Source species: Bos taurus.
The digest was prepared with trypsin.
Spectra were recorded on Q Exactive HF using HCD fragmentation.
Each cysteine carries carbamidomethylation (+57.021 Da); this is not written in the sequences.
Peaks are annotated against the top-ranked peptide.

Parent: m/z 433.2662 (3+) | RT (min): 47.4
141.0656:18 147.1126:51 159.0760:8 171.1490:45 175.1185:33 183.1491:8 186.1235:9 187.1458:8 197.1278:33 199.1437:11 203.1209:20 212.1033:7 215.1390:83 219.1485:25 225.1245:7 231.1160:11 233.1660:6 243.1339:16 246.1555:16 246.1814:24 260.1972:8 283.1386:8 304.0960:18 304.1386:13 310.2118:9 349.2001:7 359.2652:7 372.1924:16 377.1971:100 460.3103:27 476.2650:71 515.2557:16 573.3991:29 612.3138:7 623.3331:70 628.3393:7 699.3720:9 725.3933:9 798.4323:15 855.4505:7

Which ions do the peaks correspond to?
[(147.1126, "y1"), (573.3991, "y5"), (460.3103, "y4"), (246.1814, "y2"), (515.2557, "b4"), (725.3933, "b6"), (359.2652, "y3"), (612.3138, "b5"), (212.1033, "b2-H2O")]

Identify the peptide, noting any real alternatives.
TQREPLLTLVK
Match confidence: very high, 99%